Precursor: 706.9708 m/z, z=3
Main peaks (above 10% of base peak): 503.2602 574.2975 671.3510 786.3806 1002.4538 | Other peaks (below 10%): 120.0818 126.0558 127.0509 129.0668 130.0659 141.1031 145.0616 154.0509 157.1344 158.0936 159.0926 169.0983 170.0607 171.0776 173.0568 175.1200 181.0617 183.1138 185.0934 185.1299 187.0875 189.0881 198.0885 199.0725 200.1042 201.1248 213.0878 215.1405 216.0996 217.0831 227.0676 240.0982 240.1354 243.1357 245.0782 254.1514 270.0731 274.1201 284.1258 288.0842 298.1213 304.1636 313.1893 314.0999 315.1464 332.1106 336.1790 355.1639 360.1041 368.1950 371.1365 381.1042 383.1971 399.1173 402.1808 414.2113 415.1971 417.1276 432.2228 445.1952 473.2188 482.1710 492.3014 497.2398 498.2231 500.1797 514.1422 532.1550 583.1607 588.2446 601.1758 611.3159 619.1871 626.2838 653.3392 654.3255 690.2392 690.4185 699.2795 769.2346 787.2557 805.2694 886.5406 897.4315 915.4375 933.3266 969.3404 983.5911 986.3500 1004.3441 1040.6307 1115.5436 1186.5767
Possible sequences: {"DGDEDSWQALSEDPAAQER": "99%"}
Calculated monoisotopic mass: 2117.8774 Da
Organism: Homo sapiens
Ions assigned: {"y1": 175.12, "y2": 304.16, "y3": 432.22, "y4": 503.26, "y5": 574.30, "y6": 671.35, "y6 2+": 336.18, "y7": 786.38, "y9": 1002.45, "y10": 1115.54, "y11": 1186.58, "b2": 173.06, "b3": 288.08, "b4": 417.13, "b5": 532.16, "b6": 619.19, "b7": 805.27, "b8": 933.33, "y1-NH3": 158.09, "y3-H2O": 414.21, "y3-NH3": 415.20, "y6-H2O": 653.34, "y6-NH3": 654.33, "b3-H2O": 270.07, "b4-H2O": 399.12, "b5-H2O": 514.14, "b6-H2O": 601.18, "b7-H2O": 787.26, "b9-H2O": 986.35, "a2": 145.06, "internal PA-CO": 141.10, "internal AL-CO": 157.13, "internal PA": 169.10, "internal LS-H2O": 183.11, "internal DP-CO": 185.09, "internal AL": 185.13, "internal SE-CO": 189.09, "internal SE-H2O": 199.07, "internal QA": 200.10, "internal LS": 201.12, "internal DP": 213.09, "internal SE": 217.08, "internal DE-H2O": 227.07, "internal PAA": 240.14, "internal DE": 245.08, "internal SW": 274.12, "internal DPA": 284.13, "internal QAL": 313.19, "internal EDS-H2O": 314.10, "internal WQ": 315.15, "internal EDS": 332.11, "internal DPAA": 355.16, "internal DED": 360.10, "internal PAAQ": 368.20, "internal SWQ": 402.18, "internal LSED": 445.20, "internal SWQA": 473.22, "internal PAAQE": 497.24, "immonium W": 159.09}

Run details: Sampled organism(s): Homo sapiens. Protease for the digest: trypsin. Acquired with HCD fragmentation.